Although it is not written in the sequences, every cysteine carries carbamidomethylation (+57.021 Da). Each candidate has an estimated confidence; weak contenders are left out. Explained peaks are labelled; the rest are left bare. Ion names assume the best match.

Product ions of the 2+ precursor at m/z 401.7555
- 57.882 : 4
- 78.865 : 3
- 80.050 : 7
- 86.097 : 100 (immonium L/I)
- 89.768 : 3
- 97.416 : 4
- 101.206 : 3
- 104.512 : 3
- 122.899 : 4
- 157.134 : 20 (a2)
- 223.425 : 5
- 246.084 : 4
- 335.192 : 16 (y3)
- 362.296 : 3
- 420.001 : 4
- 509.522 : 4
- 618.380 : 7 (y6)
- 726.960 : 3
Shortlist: {"IAGLITSK": "good"}
Calculated mass: 801.4960 Da
Precursor mass error: +0.6 ppm
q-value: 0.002
Protein match: Inosine-5'-monophosphate dehydrogenase (guaB, A0A060HU17)
Position in protein: 188-195
Neutral mass: 801.496 Da
Residues whose order the peaks leave open: I1-A2, G3-I5, T6-K8

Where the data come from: The sample analysed here came from Nitrososphaera viennensis EN76. Experimental condition: strain: EN76; material: cells; treatment: copper limitation (TETA chelator); time: 13 days; extract: TRIzol protein extract. The digesting enzyme was trypsin. Note that the instrument was Q Exactive Plus. Where isotope peaks gave a fragment's charge, it was converted to its singly charged m/z.